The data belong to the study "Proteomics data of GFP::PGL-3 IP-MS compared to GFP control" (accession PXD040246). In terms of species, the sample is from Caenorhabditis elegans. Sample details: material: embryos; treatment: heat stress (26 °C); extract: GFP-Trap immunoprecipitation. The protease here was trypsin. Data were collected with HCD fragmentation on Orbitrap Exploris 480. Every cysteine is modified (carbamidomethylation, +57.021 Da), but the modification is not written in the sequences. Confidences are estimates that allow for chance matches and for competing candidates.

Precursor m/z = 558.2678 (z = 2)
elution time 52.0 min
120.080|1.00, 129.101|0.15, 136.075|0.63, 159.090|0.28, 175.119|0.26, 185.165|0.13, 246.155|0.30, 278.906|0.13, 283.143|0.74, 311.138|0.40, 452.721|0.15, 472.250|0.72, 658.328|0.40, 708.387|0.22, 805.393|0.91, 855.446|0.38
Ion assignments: 175.119 y1 +R, 246.155 y2 +A, 472.250 y4 +PE, 658.328 y5 +W, 805.393 y6 +F, 311.138 b2 +FY, 283.143 a2, 120.080 immonium F, 136.075 immonium Y, 159.090 immonium W
Proposed peptide: FYFWPEAR
Estimated probability: 0.99
Other contenders: none in contention
Calculated monoisotopic mass: 1114.5236 Da; Mass error: -2.3 ppm; Cleavages seen: 5 of 7; Source protein: Cell death protein 3 (ced-3, P42573); Residues: 492-499; Protein's organism: Caenorhabditis elegans; Order taken from the database: F1-Y2, P5-E6